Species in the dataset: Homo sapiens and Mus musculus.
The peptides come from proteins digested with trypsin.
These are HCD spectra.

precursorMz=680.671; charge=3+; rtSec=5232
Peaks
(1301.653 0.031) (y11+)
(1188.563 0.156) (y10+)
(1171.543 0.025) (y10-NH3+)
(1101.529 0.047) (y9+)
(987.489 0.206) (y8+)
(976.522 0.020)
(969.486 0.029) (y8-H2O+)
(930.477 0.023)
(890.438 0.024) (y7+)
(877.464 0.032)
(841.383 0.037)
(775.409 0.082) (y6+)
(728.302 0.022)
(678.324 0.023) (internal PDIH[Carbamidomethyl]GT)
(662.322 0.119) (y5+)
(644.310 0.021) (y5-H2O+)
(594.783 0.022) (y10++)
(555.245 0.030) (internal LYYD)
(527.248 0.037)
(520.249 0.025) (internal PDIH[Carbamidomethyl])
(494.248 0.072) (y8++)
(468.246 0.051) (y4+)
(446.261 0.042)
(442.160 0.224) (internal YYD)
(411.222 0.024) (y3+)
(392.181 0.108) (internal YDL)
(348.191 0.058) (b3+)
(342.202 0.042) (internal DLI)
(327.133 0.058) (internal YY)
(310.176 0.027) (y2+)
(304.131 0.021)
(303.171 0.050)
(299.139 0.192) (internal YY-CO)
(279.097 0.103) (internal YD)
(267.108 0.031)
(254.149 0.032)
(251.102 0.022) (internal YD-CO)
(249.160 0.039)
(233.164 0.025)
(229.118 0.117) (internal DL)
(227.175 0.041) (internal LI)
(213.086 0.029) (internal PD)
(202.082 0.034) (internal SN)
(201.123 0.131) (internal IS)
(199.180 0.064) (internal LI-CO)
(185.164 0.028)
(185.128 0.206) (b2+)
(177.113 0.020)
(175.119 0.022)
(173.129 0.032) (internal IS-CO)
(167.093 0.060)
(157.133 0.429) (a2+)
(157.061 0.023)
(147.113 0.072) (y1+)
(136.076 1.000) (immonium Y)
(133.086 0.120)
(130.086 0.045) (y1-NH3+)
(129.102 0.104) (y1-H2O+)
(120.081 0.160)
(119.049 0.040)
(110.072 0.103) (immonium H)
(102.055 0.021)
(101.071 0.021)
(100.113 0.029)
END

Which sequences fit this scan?
ALYYDLISNPDIH[Carbamidomethyl]GTYK (fairly high)

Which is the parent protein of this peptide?
Pigment epithelium-derived factor (SERPINF1, Q95121, Bos taurus), residues 105 to 121.

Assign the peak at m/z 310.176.
You are looking at y2+ at m/z 310.176, which corresponds to the last 2 residues (YK), charge 1+.